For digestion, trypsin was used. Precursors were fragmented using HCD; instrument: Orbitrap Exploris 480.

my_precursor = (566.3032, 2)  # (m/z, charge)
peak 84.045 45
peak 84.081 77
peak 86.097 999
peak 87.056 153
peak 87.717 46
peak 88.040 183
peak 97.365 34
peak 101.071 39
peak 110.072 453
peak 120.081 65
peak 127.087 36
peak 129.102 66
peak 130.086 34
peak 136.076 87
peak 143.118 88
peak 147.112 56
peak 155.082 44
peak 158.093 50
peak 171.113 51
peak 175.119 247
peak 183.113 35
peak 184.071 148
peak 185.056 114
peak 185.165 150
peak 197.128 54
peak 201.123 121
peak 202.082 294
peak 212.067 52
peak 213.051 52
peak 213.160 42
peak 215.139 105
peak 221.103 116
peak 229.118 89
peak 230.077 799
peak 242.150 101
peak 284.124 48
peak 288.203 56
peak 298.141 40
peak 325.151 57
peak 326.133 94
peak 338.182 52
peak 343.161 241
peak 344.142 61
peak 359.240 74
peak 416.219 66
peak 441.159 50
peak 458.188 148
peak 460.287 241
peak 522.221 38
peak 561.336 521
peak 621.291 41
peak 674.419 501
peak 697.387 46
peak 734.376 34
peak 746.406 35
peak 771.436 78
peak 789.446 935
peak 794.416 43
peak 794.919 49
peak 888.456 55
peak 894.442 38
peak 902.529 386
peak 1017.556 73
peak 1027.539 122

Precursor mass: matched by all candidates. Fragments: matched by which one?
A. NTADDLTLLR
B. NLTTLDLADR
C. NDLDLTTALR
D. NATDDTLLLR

C, i.e. NDLDLTTALR. Per candidate, the matched b and y ions number 3 for A, 3 for B, 12 for C and 3 for D.

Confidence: 0.99
Ion assignments: 86.097 -> immonium L/I, 789.446 -> y7, 230.077 -> b2, 561.336 -> y5, 674.419 -> y6, 902.529 -> y8, 202.082 -> a2, 175.119 -> y1, 343.161 -> b3, 460.287 -> y4, 88.040 -> immonium D, 87.056 -> a1, 458.188 -> b4, 201.123 -> internal DL-CO, 215.139 -> internal LT, 326.133 -> b3-NH3, 229.118 -> internal DL, 771.436 -> y7-H2O, 359.240 -> y3, 1017.556 -> y9, 344.142 -> internal DLD, 325.151 -> b3-H2O, 288.203 -> y2, 197.128 -> internal LT-H2O, 212.067 -> b2-H2O, 213.051 -> b2-NH3, 441.159 -> b4-NH3, 158.093 -> y1-NH3
Looks chimeric with: ELGPLVDEMK [z=2] - 147.112 -> y1, 522.221 -> y4, 621.291 -> y5, 734.376 -> y6, 888.456 -> y8